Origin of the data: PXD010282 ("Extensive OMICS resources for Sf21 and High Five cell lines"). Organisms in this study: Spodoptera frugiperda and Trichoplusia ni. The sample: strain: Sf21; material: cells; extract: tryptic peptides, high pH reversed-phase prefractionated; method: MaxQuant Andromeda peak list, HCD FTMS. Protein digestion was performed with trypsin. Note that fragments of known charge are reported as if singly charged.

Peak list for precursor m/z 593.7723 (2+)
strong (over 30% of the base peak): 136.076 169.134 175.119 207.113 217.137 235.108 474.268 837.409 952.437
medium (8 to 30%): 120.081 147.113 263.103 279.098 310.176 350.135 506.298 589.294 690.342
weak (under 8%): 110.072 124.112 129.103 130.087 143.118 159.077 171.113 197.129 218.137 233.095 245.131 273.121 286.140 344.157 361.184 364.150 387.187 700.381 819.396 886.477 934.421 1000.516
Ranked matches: {"AYDFTDLADR": "confident"}
Monoisotopic mass: 1185.5302 Da
Mass error: -0.1 ppm
Matched intensity: 71%
Cleavages seen: 7 of 9
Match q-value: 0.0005
Protein's organism: Spodoptera frugiperda
Precursor neutral mass: 1185.530 Da
Assignments: 175.119 (y1), 361.184 (y3), 474.268 (y4), 589.294 (y5), 690.342 (y6), 837.409 (y7), 952.437 (y8), 235.108 (b2), 350.135 (b3), 273.121 (y2-17), 344.157 (y3-17), 819.396 (y7-18), 934.421 (y8-18), 207.113 (a2), 263.103 (internal DF), 279.098 (internal YD), 364.150 (internal DFT), 120.081 (immonium F), 136.076 (immonium Y)